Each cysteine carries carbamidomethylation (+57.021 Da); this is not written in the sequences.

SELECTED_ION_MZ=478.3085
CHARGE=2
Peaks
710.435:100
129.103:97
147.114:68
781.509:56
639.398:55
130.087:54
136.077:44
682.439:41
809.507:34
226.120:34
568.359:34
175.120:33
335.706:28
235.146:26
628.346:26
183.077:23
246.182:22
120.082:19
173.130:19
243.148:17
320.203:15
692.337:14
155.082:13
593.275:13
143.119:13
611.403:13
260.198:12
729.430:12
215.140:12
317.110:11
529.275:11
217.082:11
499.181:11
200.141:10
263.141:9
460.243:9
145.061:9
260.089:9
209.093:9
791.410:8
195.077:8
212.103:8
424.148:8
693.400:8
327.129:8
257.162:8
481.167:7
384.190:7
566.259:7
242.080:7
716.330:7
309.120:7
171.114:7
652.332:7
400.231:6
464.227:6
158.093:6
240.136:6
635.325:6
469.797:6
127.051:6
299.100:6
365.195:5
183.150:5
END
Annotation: y1 +K at 147.114; y2 +V at 246.182; b5 at 568.359; b6 +A at 639.398; b6++ at 320.203; b7 +A at 710.435; b8 +V at 809.507; y1-H2O at 129.103; y1-NH3 at 130.087; a6 at 611.403; a7 at 682.439; a8 at 781.509; p-NH3++ at 469.797
Putative IDs:
* RLLANAAVK, 0.98
Mods: none | Backbone bonds with an ion: 4 of 8 | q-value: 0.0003 | Observed mass: 954.602 Da

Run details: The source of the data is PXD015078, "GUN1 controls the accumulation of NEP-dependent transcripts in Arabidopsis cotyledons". Sample origin: Arabidopsis thaliana. Sample conditions: strain: Col-0; genotype: wild type; material: seedlings (cotyledons); treatment: lincomycin; time: 6 days after sowing; extract: soluble protein fraction. Digestion of the proteins employed trypsin. Run on Q Exactive.